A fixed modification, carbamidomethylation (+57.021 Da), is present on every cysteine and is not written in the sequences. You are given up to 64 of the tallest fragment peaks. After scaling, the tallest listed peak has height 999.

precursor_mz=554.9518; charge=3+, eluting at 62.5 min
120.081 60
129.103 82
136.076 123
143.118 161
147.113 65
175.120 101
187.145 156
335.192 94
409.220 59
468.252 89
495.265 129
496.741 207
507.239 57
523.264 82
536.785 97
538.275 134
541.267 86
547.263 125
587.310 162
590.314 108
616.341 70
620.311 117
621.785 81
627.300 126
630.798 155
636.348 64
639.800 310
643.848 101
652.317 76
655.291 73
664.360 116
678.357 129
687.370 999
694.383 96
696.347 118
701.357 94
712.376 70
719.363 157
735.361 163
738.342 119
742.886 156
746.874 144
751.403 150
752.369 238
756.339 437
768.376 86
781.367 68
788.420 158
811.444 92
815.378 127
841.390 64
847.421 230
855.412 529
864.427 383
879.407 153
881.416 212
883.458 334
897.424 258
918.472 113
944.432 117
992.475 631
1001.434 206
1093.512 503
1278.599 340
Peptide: GITINATHVEYETSK
Est. probability: 99%
Alternatives: none
Formula: C72H115N19O26
Calculated monoisotopic mass: 1661.8261 Da
Matched intensity: 39%
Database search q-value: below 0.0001
Organism: Toxoplasma gondii
Measured neutral mass: 1661.834 Da
Fragment matches: 147.113 y1, 335.192 y3, 627.300 y5, 756.339 y6, 855.412 y7, 992.475 y8, 496.741 y8^2, 1093.512 y9, 547.263 y9^2, 1278.599 y11, 639.800 y11^2, 696.347 y12^2, 746.874 y13^2, 129.103 y1-H2O, 738.342 y6-H2O, 630.798 y11-H2O^2, 143.118 a2, 409.220 internal-ATHV, 136.076 Y immonium

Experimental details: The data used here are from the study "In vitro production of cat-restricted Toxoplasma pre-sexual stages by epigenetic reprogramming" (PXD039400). Organisms in this study: Homo sapiens and Toxoplasma gondii RH. Experimental condition: strain: RH AP2XII-1 mAID / AP2XI-2 mAID; material: infected human foreskin fibroblast cells; genotype: AP2XII-1 and AP2XI-2 conditional double knockdown (auxin-inducible degron); treatment: indole-3-acetic acid (AP2 depletion); time: 48 h; medium: DMEM with 10% fetal bovine serum. Digest: trypsin. Mass spectrometer used: Q Exactive HF.